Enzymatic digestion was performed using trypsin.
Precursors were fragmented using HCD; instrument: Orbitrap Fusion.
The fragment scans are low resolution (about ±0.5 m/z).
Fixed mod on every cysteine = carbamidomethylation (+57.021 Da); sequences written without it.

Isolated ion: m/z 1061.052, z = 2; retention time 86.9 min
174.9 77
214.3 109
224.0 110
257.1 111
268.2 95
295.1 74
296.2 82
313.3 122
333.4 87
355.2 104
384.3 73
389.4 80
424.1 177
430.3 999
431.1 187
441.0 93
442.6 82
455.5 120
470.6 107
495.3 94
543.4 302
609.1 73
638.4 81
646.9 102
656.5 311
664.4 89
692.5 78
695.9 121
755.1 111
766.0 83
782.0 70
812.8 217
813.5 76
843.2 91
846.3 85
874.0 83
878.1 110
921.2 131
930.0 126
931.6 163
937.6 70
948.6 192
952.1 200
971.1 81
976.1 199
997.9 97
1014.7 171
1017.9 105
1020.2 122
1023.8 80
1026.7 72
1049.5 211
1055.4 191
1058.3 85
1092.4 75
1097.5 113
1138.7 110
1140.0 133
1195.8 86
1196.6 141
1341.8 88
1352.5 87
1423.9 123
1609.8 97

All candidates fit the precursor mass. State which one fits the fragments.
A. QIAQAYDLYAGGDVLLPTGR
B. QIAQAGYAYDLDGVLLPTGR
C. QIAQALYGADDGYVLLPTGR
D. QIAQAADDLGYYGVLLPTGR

QIAQAADDLGYYGVLLPTGR, candidate D.

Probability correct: 0.99
Labelled peaks: {"y3": 333.4, "y4": 430.3, "y5": 543.4, "y6": 656.5, "y10": 1138.7, "y11": 1195.8, "y13": 1423.9, "y15": 1609.8, "b3": 313.3, "b8": 813.5, "y6-H2O": 638.4, "b3-H2O": 295.1, "b3-NH3": 296.2, "b5-NH3": 495.3, "a2": 214.3, "y4 iso1": 431.1}